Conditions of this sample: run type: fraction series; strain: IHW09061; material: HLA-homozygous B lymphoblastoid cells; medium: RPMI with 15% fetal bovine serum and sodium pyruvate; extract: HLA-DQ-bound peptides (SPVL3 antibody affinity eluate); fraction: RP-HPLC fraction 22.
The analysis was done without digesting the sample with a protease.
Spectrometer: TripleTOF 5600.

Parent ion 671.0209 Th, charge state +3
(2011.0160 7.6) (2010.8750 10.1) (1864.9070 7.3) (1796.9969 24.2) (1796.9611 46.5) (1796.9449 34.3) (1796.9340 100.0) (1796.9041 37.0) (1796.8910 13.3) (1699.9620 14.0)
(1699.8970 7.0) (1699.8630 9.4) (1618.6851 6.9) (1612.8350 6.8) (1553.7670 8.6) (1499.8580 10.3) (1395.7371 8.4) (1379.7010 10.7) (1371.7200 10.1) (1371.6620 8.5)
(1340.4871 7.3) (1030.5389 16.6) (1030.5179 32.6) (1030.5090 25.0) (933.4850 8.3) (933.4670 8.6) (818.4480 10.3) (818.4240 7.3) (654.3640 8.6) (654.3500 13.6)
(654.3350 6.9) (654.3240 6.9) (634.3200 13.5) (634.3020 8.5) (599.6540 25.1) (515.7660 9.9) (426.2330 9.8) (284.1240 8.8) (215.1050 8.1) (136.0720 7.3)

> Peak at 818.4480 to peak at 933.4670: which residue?
The gap comes to 115.0190. The residue that fits is aspartate (D), residue mass 115.0269.

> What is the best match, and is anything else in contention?
VDPSLQIDIPDALSERDK (prob. 0.99)

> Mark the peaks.
1796.93 → y16+
1030.52 → y9+
599.65 → y16+++
654.35 → internal PSLQID
634.32 → y5+
818.45 → y7+
1371.72 → y12+
515.77 → y9++
426.23 → internal PSLQ
284.12 → internal PDA
933.47 → y8+
215.11 → b2+
1864.91 → b17+
1699.90 → y15+
1612.84 → y14+